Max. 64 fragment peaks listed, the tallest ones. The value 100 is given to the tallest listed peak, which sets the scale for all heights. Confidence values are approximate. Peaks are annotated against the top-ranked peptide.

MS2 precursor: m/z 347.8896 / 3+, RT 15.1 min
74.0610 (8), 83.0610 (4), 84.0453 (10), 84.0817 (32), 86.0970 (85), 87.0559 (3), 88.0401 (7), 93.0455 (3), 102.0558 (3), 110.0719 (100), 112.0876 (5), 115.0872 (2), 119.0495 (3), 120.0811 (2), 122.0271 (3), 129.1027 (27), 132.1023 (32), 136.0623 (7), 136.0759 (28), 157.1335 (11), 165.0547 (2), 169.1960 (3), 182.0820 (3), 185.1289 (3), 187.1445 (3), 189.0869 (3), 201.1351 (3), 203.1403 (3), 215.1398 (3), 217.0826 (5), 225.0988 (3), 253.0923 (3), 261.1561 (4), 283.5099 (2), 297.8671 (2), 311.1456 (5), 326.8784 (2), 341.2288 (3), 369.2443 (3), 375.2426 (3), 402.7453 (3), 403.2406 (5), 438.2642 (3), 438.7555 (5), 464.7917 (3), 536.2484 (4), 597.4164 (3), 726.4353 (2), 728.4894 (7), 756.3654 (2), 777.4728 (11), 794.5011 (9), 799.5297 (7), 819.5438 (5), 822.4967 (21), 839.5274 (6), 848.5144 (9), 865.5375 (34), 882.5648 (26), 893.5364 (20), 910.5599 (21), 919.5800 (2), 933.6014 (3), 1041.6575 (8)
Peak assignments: immonium Q-NH3 at 84.0453, immonium K-NH3 at 84.0817, immonium L/I at 86.0970, immonium N at 87.0559, immonium R-NH3 at 112.0876, y1 at 132.1023, a2 at 157.1335, b2 at 185.1289, y2 at 203.1403, b3 at 341.2288, b5 at 597.4164, b7-NH3 at 822.4967, b7 at 839.5274, a8 at 882.5648, b8-NH3 at 893.5364, b8 at 910.5599, precursor at 1041.6575
Sequence: ALRKKNQAL
Estimated probability: 0.98
Modified residues: none | Formula: C45H84N16O12 | Cleavages seen: 5 of 8 | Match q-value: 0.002 | Taxon: Homo sapiens | Neutral mass: 1040.647 Da | Stretches of unproven order: A1-L2, N6-Q7

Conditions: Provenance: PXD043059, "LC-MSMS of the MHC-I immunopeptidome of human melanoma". Sampled organism(s): Homo sapiens. Conditions of this sample: extract: MHC class I immunoprecipitated peptides. Protease: none. Note that the instrument was orbitrap.